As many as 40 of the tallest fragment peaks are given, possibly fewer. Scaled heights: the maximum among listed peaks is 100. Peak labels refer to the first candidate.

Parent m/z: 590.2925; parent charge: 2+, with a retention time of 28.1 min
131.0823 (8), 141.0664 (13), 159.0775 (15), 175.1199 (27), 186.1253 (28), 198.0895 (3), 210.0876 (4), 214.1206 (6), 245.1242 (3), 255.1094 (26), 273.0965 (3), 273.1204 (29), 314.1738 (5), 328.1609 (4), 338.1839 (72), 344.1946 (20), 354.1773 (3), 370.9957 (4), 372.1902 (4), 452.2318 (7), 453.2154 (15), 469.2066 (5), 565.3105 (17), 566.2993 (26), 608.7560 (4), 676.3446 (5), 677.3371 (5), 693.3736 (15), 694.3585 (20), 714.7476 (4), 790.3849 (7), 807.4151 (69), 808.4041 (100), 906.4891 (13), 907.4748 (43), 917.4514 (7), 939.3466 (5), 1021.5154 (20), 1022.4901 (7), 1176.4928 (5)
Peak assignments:
a2	131.0823
b2-H2O	141.0664
b2	159.0775
y1	175.1199
internal NV-CO	186.1253
internal NV	214.1206
a3	245.1242
b3-H2O	255.1094
b3	273.1204
y2	338.1839
a4	344.1946
b4-H2O	354.1773
b4	372.1902
y3	453.2154
b5-NH3	469.2066
y4	566.2993
y5-NH3	677.3371
y5	694.3585
y6	808.4041
y7	907.4748
y8	1021.5154
Peptide call: GTNVNQLN[+0.9840]YR (fairly high)
Calculated monoisotopic mass: 1178.5680 Da
Precursor error: +2.1 ppm
Share of listed intensity explained: 72%
Species: Homo sapiens
Residues the ladder does not order: G1-T2

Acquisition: Material from Homo sapiens was analysed. Peptides were generated by digestion with trypsin. For these spectra the fragmentation method was HCD.